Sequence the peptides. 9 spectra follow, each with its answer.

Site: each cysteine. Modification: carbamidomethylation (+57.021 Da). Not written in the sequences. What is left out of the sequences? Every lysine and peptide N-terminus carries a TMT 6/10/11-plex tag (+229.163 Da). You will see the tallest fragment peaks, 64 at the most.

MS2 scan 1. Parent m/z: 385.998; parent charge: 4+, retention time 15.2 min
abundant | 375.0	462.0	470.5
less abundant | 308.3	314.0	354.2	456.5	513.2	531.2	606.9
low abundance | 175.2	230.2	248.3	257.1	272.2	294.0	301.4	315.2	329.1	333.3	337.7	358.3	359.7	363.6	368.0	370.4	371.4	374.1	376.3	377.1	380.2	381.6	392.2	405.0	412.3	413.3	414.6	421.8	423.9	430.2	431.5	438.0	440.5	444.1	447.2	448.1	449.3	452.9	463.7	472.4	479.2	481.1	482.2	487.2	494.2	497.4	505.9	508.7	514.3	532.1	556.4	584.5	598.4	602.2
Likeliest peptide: VTTAPGRKPR (confidence 0.99)
Monoisotopic mass: 1539.9615 Da | Observed mass: 1539.963 Da
Assigned peaks:
314.0 y6^3
329.1 b1
381.6 precursor-18^4
430.2 b2
456.5 b9^3 or b7^2
470.5 y6^2
513.2 b3-18
514.3 b3-18 13C
531.2 b3
532.1 b3 13C
602.2 b4
606.9 y9^2

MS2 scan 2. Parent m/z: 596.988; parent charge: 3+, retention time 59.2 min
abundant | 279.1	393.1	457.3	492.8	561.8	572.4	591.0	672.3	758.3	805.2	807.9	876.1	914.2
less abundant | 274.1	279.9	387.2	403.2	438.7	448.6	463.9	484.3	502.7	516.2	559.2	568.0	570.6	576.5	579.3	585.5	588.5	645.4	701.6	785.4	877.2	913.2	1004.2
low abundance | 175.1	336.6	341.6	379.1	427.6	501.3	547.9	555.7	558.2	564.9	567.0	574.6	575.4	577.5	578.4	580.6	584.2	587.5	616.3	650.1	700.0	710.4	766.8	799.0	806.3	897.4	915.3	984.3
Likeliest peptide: TNINLQACEELVR (confidence 0.99)
Monoisotopic mass: 1787.9403 Da | Observed mass: 1787.942 Da
Assigned peaks:
175.1 y1
274.1 y2
387.2 y3
403.2 y6^2
438.7 y7^2
457.3 b6^2
492.8 b7^2
502.7 y8^2
516.2 y4
558.2 b3
559.2 y9^2
572.4 b8^2
591.0 precursor-18^3
616.3 y10^2
645.4 y5
672.3 b4
701.6 b10^2
758.3 b11^2
785.4 b5
799.0 b12-18^2
805.2 y6
806.3 y6 13C
807.9 b12^2
876.1 y7
877.2 y7 13C
913.2 b6
984.3 b7
1004.2 y8

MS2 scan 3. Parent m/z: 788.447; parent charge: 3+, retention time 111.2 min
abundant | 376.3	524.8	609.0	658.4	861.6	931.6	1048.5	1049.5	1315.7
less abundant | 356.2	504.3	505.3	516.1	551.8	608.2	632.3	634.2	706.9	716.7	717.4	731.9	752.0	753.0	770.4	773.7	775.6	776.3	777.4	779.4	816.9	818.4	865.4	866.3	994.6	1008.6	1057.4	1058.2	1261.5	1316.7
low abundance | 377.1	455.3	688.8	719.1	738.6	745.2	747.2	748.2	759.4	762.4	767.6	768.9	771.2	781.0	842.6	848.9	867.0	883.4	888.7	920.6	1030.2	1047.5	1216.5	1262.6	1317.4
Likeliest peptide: LLEYLPEEVPYGVQQK (confidence 0.99)
Monoisotopic mass: 2362.3190 Da | Observed mass: 2362.319 Da
Assigned peaks:
376.3 y1
377.1 y1 13C
504.3 y2
524.8 y7^2
609.0 b8^2
632.3 y3
658.4 b9^2
706.9 b10^2
752.0 y11^2
770.4 y5-18
771.2 y5-18 13C
779.4 b11-18^2
816.9 b12^2
861.6 b5
866.3 b13^2
994.6 b15^2
1048.5 y7
1049.5 y7 13C
1216.5 b8
1315.7 b9
1316.7 b9 13C

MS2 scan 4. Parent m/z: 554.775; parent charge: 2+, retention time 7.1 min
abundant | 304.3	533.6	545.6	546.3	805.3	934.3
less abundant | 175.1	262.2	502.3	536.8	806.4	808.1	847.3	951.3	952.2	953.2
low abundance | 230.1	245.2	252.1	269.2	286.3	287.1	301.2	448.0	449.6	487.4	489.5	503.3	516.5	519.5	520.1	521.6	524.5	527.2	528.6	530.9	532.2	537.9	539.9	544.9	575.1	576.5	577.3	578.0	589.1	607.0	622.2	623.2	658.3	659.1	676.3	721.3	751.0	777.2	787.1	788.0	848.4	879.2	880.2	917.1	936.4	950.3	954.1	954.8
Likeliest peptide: ASNSSEER (confidence 0.99)
Monoisotopic mass: 1107.5359 Da | Observed mass: 1107.535 Da
Assigned peaks:
175.1 y1
287.1 y2-17
301.2 b1
304.3 y5^2 or y2
502.3 b3
503.3 b3 13C
520.1 y4
545.6 precursor-18^2
658.3 b5-18
676.3 b5
721.3 y6
805.3 b6
806.4 b6 13C
808.1 y7
934.3 b7

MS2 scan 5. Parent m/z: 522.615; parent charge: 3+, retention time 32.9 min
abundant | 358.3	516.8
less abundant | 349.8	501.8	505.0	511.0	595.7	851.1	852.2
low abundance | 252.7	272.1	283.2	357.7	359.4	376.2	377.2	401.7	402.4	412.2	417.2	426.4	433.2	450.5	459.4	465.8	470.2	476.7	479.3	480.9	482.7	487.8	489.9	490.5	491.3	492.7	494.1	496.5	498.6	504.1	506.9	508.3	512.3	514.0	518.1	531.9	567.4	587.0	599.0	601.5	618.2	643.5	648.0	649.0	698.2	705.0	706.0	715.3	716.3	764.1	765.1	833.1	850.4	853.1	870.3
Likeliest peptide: QYQDSPNQK (confidence 0.99)
Monoisotopic mass: 1564.8251 Da | Observed mass: 1564.823 Da
Assigned peaks:
358.3 y4^2
376.2 y1
377.2 y1 13C
401.7 y5^2
426.4 b5^2
459.4 y6^2
516.8 precursor-18^3
595.7 b8^2 or y8-18^2
618.2 y3
715.3 y4
716.3 y4 13C
851.1 b5

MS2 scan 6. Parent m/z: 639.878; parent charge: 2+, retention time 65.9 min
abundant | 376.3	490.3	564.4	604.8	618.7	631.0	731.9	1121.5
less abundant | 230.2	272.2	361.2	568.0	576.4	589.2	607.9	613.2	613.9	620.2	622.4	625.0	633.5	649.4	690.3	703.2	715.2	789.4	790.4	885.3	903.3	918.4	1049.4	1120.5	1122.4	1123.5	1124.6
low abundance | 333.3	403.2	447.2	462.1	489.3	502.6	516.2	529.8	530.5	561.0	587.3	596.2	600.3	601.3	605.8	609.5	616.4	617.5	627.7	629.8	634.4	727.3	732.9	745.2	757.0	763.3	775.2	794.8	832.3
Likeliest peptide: MEVNSLK (confidence 0.99)
Monoisotopic mass: 1277.7419 Da | Observed mass: 1277.741 Da
Assigned peaks:
333.3 a1
361.2 b1
376.3 y1
462.1 a2
489.3 y2
490.3 b2
561.0 a3
576.4 y3
589.2 b3
631.0 precursor-18^2
690.3 y4
703.2 b4
789.4 y5
885.3 b6-18
903.3 b6
918.4 y6

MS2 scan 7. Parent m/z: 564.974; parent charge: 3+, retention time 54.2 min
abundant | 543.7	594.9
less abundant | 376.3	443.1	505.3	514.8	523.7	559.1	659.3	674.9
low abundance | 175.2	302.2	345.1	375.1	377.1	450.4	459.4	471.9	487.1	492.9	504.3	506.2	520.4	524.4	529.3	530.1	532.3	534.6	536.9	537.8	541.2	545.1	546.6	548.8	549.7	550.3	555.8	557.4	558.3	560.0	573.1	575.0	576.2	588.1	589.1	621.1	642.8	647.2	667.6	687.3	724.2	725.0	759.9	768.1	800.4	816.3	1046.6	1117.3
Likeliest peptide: LSEQETEAAEK (confidence 0.90)
Monoisotopic mass: 1691.8983 Da | Observed mass: 1691.900 Da
Assigned peaks:
376.3 y1
377.1 y1 13C
459.4 b6^2
505.3 y2
506.2 y2 13C
514.8 b7-18^2
523.7 b7^2
550.3 b8-18^2
558.3 y3-18
576.2 y3
594.9 b9^2
647.2 y4
659.3 b10^2 or a4

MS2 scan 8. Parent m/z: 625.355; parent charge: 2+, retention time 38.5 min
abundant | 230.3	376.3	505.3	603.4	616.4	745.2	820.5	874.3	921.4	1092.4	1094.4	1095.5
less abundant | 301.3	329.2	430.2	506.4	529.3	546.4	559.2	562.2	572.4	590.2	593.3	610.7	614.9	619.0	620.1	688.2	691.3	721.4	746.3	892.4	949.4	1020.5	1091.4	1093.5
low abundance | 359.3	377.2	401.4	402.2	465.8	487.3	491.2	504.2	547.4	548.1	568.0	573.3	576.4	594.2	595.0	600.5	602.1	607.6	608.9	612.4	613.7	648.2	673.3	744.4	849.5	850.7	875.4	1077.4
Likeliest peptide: VTEEADK (confidence 0.95)
Monoisotopic mass: 1248.6967 Da | Observed mass: 1248.695 Da
Assigned peaks:
301.3 a1
329.2 b1
359.3 y1-17
376.3 y1
377.2 y1 13C
430.2 b2
491.2 y2
559.2 b3
562.2 y3
616.4 precursor-18^2
673.3 y4-18
688.2 b4
691.3 y4
820.5 y5
874.3 b6
875.4 b6 13C
921.4 y6

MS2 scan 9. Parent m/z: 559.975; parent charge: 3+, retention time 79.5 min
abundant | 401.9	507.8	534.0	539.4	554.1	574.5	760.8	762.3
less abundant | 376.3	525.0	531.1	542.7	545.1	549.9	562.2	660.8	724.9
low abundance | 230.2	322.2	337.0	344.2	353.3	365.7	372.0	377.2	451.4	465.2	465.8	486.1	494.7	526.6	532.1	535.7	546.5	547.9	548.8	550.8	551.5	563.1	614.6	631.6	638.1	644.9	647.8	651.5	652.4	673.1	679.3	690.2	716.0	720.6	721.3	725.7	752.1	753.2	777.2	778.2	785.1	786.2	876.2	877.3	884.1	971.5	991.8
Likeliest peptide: WDRDVSQWK (confidence 0.99)
Monoisotopic mass: 1676.9040 Da | Observed mass: 1676.903 Da
Assigned peaks:
376.3 y1
377.2 y1 13C
401.9 b4^2
494.7 b6^2
531.1 b2
532.1 b2 13C
545.1 y2-17
549.9 b7-18^2
554.1 precursor-18^3
562.2 y2
563.1 y2 13C
574.5 y7^2
690.2 y3
777.2 y4
778.2 y4 13C
876.2 y5

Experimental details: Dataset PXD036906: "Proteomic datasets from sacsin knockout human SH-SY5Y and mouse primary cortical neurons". Species: Mus musculus. Digested with trypsin. Precursors were fragmented using CID. The fragment scans are low resolution (about ±0.5 m/z).